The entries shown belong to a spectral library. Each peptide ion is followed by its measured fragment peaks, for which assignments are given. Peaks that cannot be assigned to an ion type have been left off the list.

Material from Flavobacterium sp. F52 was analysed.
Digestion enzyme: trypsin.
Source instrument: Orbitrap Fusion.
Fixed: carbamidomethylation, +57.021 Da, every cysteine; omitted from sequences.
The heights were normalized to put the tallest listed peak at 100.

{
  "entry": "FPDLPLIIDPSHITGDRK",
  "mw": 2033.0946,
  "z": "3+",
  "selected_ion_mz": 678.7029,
  "mz_values": [324.2295,326.1699,360.1554,413.7273,445.2423,473.2385,505.7729,552.3347,563.2852,576.3087,619.8274,620.3248,629.6803,672.7020,673.0250,673.3645,676.3632,676.8669,689.3930,729.9019,732.9092,772.4296,772.9303,781.4353,837.9789,895.4871,944.0187,1010.5326,1011.5365,1024.5710,1238.6493],
  "intensity_values": [3,10,21,2,13,23,53,11,6,18,8,10,46,7,4,15,8,12,13,6,8,4,5,100,10,17,5,8,8,13,2],
  "annotation": ["int(LPL)","int(PDL)","b3","y7^2","a4","b4","y9^2","int(PLIID)","y10^2","y5","y11^2","y11^2 13C","y17^3","p-H2O^3","p-NH3^3","b12^2","y12^2","y12^2 13C","y6","b13^2","y13^2","y14-H2O^2","y14-NH3^2","y14^2","y15^2","y16^2","y17^2","y9","y9 13C","b9","y11"]
}
Reliability: 0.99

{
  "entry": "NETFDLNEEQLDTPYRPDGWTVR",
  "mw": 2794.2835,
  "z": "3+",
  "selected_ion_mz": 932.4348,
  "mz_values": [244.0922,259.0908,327.1297,345.1395,364.1508,492.2090,500.2335,607.2320,618.3294,674.3421,720.3209,731.8499,788.3994,830.4135,851.4037,916.9460,926.4305,926.7641,981.4744,981.9769,1038.4932,1095.0330,1152.5432,1226.0779,1267.5966,1276.5956],
  "intensity_values": [15,6,14,20,13,7,7,13,11,31,11,10,10,7,16,15,51,100,17,22,41,15,38,41,10,11],
  "annotation": ["b2","int(EE)","b3-H2O","b3","int(TFD)","b4","int(EEQL)","b5","y5","y11^2","b6","y12^2","y13^2","y7","y21^3","y15^2","p-H2O^3","p-NH3^3","y16^2","y16^2 13C","y17^2","y18^2","y19^2","y20^2","y21-H2O^2","y21^2"]
}
Reliability: 0.99

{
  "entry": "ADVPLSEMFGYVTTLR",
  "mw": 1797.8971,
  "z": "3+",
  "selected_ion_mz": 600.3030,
  "mz_values": [288.2012,389.2473,427.2168,490.2970,496.2729,544.2886,565.2975,589.3634,643.3055,694.3390,705.3284,712.3427,748.3813,752.4247,757.3874,757.8873,809.4472,843.3878,956.5165,1047.4839,1087.5531,1303.6322],
  "intensity_values": [4,5,12,76,4,7,8,91,4,13,10,16,6,47,42,43,100,27,39,14,6,9],
  "annotation": ["y2","y3","int(PLSE)","y4","b5","y9^2","b6-H2O","y5","y11-H2O^2","b7-H2O","int(PLSEMF)","b7","y13-H2O^2","y6","y13^2","y13^2 13C","y7","b8","y8","b10","y9","y11"]
}
Reliability: 0.99